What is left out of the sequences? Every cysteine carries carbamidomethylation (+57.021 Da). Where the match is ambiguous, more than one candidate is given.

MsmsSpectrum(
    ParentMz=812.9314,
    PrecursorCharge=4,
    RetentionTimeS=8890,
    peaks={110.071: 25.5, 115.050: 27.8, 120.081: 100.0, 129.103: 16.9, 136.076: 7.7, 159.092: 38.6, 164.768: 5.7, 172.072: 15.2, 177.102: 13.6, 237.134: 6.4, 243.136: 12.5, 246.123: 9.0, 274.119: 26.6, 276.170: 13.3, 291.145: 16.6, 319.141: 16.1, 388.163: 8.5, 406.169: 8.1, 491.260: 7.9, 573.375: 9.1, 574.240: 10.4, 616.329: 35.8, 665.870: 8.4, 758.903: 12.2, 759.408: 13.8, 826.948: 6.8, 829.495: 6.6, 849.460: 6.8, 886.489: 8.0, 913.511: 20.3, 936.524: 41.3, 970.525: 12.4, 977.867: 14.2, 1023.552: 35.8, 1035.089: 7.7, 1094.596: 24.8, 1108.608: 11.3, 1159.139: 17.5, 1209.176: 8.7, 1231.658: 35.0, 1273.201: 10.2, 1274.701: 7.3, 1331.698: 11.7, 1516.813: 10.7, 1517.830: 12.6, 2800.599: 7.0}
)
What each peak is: {"imm H": 110.071, "b1": 115.050, "imm F": 120.081, "imm W": 159.092, "b2": 172.072, "int(VH)": 237.134, "int(IE)": 243.136, "int(SW-CO)": 246.123, "int(SW)": 274.119, "y2": 276.170, "a3": 291.145, "b3": 319.141, "b4-H2O": 388.163, "b4": 406.169, "int(TFKN)": 491.260, "y5": 573.375, "b5-H2O": 574.240, "y11++": 616.329, "y12++": 665.870, "y13++": 758.903, "y13++ isotope": 759.408, "y23+++": 886.489, "y16++": 913.511, "y8": 936.524, "y17++": 970.525, "y9": 1023.552, "y10": 1094.596, "y11": 1231.658, "y13": 1516.813}
Top candidate: [Carbamyl]-AGFSWIEVTFKNPLVWVHASPEHVVVTR
Posterior probability: 80%

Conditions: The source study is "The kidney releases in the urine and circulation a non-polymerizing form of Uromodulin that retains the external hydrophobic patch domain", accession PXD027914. Sample origin: Homo sapiens. Sample details: material: urine; method: Orbitrap Exploris 480, FAIMS 3 compensation voltages, 180 min gradient. Protein cleavage by trypsin. For these spectra the fragmentation method was HCD.